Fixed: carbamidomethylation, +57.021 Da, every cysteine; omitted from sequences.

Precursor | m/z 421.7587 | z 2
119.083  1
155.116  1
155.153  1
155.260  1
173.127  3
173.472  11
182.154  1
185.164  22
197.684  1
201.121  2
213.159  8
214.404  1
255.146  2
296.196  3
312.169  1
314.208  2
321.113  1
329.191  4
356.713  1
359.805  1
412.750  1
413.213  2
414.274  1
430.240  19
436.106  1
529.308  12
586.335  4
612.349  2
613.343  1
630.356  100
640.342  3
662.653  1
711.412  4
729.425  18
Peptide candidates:
1. IVTVTGPR, 0.99
Chemical formula: C37H67N11O11; Monoisotopic mass: 841.5022 Da; From protein: 60S ribosomal protein L9 (rpl9a, B6JW59); Precursor neutral mass: 841.503 Da; Residues whose order the peaks leave open: G6-R8
Fragment assignments:
329.191 y3
430.240 y4
529.308 y5
630.356 y6
729.425 y7
213.159 b2
314.208 b3
255.146 y2-NH3
312.169 y3-NH3
413.213 y4-NH3
612.349 y6-H2O
711.412 y7-H2O
296.196 b3-H2O
185.164 a2
412.750 prec-H2O++
173.127 internal VT-CO
201.121 internal VT

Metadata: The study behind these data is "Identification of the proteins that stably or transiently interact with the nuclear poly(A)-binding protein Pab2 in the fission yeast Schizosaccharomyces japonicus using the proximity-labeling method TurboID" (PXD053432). In terms of species, the sample is from Schizosaccharomyces japonicus. Sample details: material: vegetative cells; genotype: parental strain (untagged); treatment: no bait (parental control); extract: streptavidin enrichment of biotinylated proteins. Digestion: trypsin. Note that the data were acquired on Orbitrap Fusion with HCD fragmentation.